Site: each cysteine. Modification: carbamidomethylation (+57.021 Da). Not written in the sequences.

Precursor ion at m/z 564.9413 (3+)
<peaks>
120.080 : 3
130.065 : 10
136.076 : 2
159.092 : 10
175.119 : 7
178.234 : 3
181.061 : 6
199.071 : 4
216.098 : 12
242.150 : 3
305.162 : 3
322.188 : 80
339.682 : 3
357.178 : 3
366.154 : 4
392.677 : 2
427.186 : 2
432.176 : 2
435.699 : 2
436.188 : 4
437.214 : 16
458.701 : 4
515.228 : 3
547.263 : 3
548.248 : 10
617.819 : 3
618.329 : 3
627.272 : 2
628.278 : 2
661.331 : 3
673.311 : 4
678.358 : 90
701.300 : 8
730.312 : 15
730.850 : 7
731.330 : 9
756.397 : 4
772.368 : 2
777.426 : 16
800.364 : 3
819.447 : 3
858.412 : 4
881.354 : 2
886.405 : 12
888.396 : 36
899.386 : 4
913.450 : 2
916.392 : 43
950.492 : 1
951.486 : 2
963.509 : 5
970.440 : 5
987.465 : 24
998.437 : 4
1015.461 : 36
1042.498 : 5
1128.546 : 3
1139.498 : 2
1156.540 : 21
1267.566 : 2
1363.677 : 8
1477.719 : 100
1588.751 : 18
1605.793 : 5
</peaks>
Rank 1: SQNERDWVLQDFR (99%)
Elemental formula: C73H109N23O24 | Calculated mass: 1691.8016 Da | Error: +0.3 ppm | Intensity explained: 80% | Bonds covered: 11 of 12 | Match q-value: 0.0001 | Precursor neutral mass: 1691.802 Da
Annotated peaks:
<peaks>
120.080 : 3 <F immonium>
130.065 : 10 <n/a>
136.076 : 2 <n/a>
159.092 : 10 <W immonium>
175.119 : 7 <y1>
178.234 : 3 <n/a>
181.061 : 6 <n/a>
199.071 : 4 <b2-NH3>
216.098 : 12 <b2>
242.150 : 3 <internal-LQ>
305.162 : 3 <y2-NH3>
322.188 : 80 <y2>
339.682 : 3 <y5²⁺>
357.178 : 3 <internal-LQD>
366.154 : 4 <n/a>
392.677 : 2 <n/a>
427.186 : 2 <n/a>
432.176 : 2 <n/a>
435.699 : 2 <n/a>
436.188 : 4 <n/a>
437.214 : 16 <y3>
458.701 : 4 <b7²⁺>
515.228 : 3 <n/a>
547.263 : 3 <y4-H2O>
548.248 : 10 <y4-NH3>
617.819 : 3 <y9²⁺>
618.329 : 3 <n/a>
627.272 : 2 <n/a>
628.278 : 2 <n/a>
661.331 : 3 <y5-NH3>
673.311 : 4 <n/a>
678.358 : 90 <y5>
701.300 : 8 <n/a>
730.312 : 15 <b6>
730.850 : 7 <y11-NH3²⁺>
731.330 : 9 <n/a>
756.397 : 4 <n/a>
772.368 : 2 <n/a>
777.426 : 16 <y6>
800.364 : 3 <n/a>
819.447 : 3 <n/a>
858.412 : 4 <n/a>
881.354 : 2 <n/a>
886.405 : 12 <n/a>
888.396 : 36 <a7>
899.386 : 4 <n/a>
913.450 : 2 <n/a>
916.392 : 43 <b7>
950.492 : 1 <n/a>
951.486 : 2 <n/a>
963.509 : 5 <y7>
970.440 : 5 <n/a>
987.465 : 24 <a8>
998.437 : 4 <b8-NH3>
1015.461 : 36 <b8>
1042.498 : 5 <n/a>
1128.546 : 3 <b9>
1139.498 : 2 <n/a>
1156.540 : 21 <n/a>
1267.566 : 2 <n/a>
1363.677 : 8 <y10>
1477.719 : 100 <y11>
1588.751 : 18 <y12-NH3>
1605.793 : 5 <y12>
</peaks>

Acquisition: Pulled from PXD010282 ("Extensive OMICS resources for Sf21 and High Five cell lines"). Species in the dataset: Spodoptera frugiperda and Trichoplusia ni. Proteins were proteolysed with trypsin. Peaks come from MaxQuant's processed lists, in which most multiply charged fragments are given as 1+.